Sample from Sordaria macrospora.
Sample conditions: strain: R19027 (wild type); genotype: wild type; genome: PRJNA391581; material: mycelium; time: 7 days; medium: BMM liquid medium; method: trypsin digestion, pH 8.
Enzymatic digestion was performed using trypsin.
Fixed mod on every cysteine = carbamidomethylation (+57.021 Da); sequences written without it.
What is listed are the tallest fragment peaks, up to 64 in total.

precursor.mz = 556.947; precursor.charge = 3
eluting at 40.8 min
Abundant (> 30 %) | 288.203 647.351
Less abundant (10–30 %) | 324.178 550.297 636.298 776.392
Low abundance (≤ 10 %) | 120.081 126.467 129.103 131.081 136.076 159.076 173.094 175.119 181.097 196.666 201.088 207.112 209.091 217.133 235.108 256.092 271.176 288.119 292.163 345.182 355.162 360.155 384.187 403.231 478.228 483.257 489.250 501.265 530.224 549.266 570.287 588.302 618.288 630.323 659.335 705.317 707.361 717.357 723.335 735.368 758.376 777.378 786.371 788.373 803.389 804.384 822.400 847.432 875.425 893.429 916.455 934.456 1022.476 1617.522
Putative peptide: AYKDASVSAEPFDIR
Estimated confidence: very strong
Not ruled out: nothing close
Formula: C74H113N19O25; Monoisotopic mass: 1667.8155 Da; Share of listed intensity explained: 87%; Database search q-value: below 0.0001
Assigned peaks: y(1) at 175.119, y(2) at 288.203, y(3) at 403.231, y(4) at 550.297, y(5) at 647.351, y(5)^2+ at 324.178, y(6) at 776.392, y(7) at 847.432, y(8) at 934.456, b(2) at 235.108, b(4) at 478.228, b(5) at 549.266, b(6) at 636.298, b(7) at 735.368, b(8) at 822.400, b(9) at 893.429, b(10) at 1022.476, y(2)-NH3 at 271.176, y(5)-NH3 at 630.323, y(6)-H2O at 758.376, y(8)-H2O at 916.455, b(6)-H2O at 618.288, b(7)-H2O at 717.357, b(8)-H2O at 804.384, b(9)-H2O at 875.425, a(2) at 207.112, internal AS-CO at 131.081, internal AS at 159.076, internal AE-CO at 173.094, internal AE at 201.088, internal SAE at 288.119, internal YK at 292.163, internal PFD at 360.155, imm F at 120.081, imm Y at 136.076